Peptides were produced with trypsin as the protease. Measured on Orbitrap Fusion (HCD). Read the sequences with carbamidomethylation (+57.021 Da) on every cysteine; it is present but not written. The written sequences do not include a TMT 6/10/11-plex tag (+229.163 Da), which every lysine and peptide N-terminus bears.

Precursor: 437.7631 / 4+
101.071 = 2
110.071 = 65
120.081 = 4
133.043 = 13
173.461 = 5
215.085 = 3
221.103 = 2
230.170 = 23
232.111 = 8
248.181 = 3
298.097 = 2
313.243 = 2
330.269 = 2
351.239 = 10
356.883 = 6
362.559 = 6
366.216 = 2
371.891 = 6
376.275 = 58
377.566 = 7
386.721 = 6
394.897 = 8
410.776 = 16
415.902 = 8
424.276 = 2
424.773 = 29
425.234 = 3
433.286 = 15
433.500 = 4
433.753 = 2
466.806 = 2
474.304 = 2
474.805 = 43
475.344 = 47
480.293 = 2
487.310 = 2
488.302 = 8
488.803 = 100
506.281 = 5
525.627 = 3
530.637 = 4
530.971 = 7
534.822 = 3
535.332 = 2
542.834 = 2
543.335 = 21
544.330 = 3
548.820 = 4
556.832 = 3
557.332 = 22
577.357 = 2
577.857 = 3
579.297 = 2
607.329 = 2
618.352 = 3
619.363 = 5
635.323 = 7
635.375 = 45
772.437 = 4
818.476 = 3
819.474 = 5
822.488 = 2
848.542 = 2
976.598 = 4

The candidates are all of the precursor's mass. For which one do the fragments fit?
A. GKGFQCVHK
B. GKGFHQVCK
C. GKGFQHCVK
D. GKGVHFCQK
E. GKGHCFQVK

C: GKGFQHCVK. How many b and y ions match? 9 for A, 7 for B, 13 for C, 3 for D and 4 for E.

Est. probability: 99%
Assigned peaks:
488.803	b5²⁺
110.071	immonium H
376.275	y1
475.344	y2
635.375	y3
424.773	b4²⁺
230.170	cleaved tag
557.332	b6²⁺
133.043	immonium C(cam)
351.239	b3²⁺
386.721	y4²⁺
371.891	b6³⁺
548.820	b6-NH3²⁺
433.500	precursor-NH3⁴⁺
772.437	y4
976.598	b5
120.081	immonium F
425.234	b7³⁺
618.352	y3-NH3
101.071	immonium Q
848.542	b4
298.097	internal HC
433.753	precursor-NH3⁴⁺ isotope
480.293	b5-NH3²⁺
366.216	y8⁴⁺